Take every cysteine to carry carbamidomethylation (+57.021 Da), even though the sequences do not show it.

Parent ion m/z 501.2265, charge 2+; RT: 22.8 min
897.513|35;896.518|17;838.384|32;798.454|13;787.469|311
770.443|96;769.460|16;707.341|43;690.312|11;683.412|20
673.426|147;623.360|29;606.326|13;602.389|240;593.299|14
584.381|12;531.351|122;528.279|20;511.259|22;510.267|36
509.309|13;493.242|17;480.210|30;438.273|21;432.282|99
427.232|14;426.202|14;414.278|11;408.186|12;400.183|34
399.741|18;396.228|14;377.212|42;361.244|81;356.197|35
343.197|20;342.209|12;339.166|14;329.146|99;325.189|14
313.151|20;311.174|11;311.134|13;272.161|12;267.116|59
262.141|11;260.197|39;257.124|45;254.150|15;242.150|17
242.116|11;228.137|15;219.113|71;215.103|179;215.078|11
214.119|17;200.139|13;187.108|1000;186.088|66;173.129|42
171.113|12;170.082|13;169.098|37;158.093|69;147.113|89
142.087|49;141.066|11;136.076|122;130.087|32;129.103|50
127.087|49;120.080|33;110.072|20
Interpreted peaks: 147.113 y1 +K | 262.141 y2 +D | 480.210 y4 +SM | 593.299 y5 +I | 707.341 y6 +N | 838.384 y7 +M | 129.103 y1-H2O | 130.087 y1-NH3 | 690.312 y6-NH3 | 267.116 a2 | 136.076 Imm-Y
Best candidate: YMNISMDK - 0.90
Elemental formula: C42H68N10O14S2 | Mass error: +2.7 ppm | Measured neutral mass: 1000.438 Da
Probable co-eluting peptide: DVNAAVATIK [z=2] - 215.103 b2 | 260.197 y2 | 329.146 b3 | 361.244 y3 | 400.183 b4 | 432.282 y4 | 531.351 y5 | 602.389 y6 | 673.426 y7 | 787.469 y8

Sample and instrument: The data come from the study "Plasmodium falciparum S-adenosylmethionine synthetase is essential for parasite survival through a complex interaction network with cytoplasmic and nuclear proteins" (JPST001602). The study characterises S-adenosylmethionine synthetase (PfSAMS) of Plasmodium falciparum with a conditional knockdown and proximity-dependent biotin identification (BioID). Parasite lines expressing PfSAMS fused to GFP-BirA were biotin-labelled, and biotinylated proteins from schizonts or gametocytes were enriched on streptavidin and compared with controls to define the PfSAMS interaction network. Protein cleavage by trypsin. Fragmentation was carried out by HCD.